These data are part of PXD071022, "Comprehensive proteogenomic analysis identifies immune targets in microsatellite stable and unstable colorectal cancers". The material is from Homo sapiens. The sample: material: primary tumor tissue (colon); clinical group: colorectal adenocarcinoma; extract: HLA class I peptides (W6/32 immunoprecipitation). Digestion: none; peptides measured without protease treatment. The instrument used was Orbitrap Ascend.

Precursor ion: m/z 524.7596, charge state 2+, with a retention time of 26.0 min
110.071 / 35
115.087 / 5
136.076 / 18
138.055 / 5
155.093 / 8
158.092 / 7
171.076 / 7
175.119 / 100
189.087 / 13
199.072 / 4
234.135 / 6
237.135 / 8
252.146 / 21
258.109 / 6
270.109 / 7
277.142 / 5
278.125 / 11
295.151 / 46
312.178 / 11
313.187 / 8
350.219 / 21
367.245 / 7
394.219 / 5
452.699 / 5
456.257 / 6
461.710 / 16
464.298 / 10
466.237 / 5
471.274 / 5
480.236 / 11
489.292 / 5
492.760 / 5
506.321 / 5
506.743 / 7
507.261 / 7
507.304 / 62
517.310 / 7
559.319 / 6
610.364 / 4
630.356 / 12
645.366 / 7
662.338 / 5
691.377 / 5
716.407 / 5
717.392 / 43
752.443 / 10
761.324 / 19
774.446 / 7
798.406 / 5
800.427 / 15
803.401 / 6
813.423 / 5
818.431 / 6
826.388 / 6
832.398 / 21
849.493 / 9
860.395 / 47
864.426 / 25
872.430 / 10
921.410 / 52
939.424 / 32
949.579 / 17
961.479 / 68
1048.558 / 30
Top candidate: SPM[Oxidation]SADRVVA [99%]
PTMs: oxidation on M3 | Calculated mass: 1047.5019 Da | Precursor error: +2.6 ppm | Explained intensity: 27% | Backbone bonds with an ion: 8 of 9 | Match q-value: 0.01 | Neutral mass: 1047.505 Da | Order not shown by the fragments: D6-R7
Ion assignments: 480.24 -> b9^2+; 492.76 -> prec-64^2+; 559.32 -> y5; 630.36 -> y6; 717.39 -> y7; 761.32 -> b7; 800.43 -> y8-64; 832.40 -> a8; 860.40 -> b8; 864.43 -> y8; 961.48 -> y9